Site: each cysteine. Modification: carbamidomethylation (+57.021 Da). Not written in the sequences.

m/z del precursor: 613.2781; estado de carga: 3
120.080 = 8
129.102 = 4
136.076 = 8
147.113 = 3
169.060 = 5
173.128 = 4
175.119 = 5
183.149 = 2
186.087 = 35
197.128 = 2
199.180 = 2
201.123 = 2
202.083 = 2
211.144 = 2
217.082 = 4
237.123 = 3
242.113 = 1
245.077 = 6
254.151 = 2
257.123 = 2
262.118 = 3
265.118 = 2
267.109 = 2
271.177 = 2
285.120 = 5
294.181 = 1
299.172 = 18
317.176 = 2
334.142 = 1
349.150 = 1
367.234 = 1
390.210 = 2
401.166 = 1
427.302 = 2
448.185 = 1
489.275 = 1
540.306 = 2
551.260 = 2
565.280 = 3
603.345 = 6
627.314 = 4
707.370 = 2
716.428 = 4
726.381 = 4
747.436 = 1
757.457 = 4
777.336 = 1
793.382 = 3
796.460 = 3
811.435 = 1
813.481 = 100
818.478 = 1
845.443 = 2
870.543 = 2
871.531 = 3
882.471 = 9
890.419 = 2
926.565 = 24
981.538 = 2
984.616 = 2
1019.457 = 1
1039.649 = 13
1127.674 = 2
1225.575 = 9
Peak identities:
147.113: y1 +K
294.181: y2 +F
197.128: y3++ +V
811.435: y7
882.471: y8 +A
129.102: y1-H2O
747.436: y7-CH4SO
818.478: y8-CH4SO
245.077: b2-H2O
120.080: Imm-F
136.076: Imm-Y
Best match: MMDADYASAATM(ox)LGVFK
Est. probability: 0.90
Modified residues: oxidation on M12 | Cleavages seen: 5 of 16 | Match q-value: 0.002 | Order not fixed by the main ion series: M1-A9, T11-G14
Likely interfering peptide: GQILPLSELVR, charge 2, m/z 612.87; its peaks: y1 175.119, b2 186.087, b3 299.172, y5 603.345, y6 716.428, y7 813.481, y8 926.565, y9 1039.649

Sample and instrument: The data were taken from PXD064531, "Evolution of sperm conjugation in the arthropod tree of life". The sample: organism: Cuerna striata; material: spermatostyles (pooled from several males); extract: SDS-PAGE gel slice, in-gel tryptic digest; fraction: gel slice 3. The digest was prepared with trypsin. MS used: Orbitrap Fusion Lumos.